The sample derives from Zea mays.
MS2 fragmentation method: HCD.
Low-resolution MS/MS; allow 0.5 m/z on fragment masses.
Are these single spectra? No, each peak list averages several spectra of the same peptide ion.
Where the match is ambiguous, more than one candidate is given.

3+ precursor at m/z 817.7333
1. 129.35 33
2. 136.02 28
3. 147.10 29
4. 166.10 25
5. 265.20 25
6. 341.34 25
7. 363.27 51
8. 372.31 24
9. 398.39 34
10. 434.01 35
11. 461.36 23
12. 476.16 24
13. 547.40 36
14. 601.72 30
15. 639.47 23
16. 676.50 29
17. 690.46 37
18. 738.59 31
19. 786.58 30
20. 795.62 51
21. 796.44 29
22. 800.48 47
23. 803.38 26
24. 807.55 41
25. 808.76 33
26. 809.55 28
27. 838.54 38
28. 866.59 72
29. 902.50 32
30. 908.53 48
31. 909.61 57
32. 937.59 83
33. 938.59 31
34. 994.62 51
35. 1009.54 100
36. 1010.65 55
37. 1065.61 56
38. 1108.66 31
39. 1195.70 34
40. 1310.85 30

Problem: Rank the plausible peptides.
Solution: LARPASAAGAAGM[Oxidation]DSVTTMEAISEK
Posterior probability: 0.99

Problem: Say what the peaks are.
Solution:
1009.54 y9
937.59 b11
866.59 b10
1010.65 y9 13C
795.62 b9
994.62 b12
363.27 y3
908.53 y8
807.55 y7
547.40 y5
434.01 b10(2+)
1195.70 y11
398.39 b9(2+)
938.59 b11 13C
738.59 b8
1108.66 y10
1310.85 y12
676.50 y6
796.44 b9 13C
147.10 y1
341.34 b3
639.47 a7

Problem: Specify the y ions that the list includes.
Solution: y1, y3, y5, y6, y7, y8, y9, y10, y11 and y12.

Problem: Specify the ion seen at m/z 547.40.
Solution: What appears at m/z 547.40 is y5, namely the last 5 residues (AISEK), charge 1+.

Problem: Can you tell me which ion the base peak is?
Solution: The ion y9 accounts for m/z 1009.54: the last 9 residues (TTMEAISEK), charge 1+.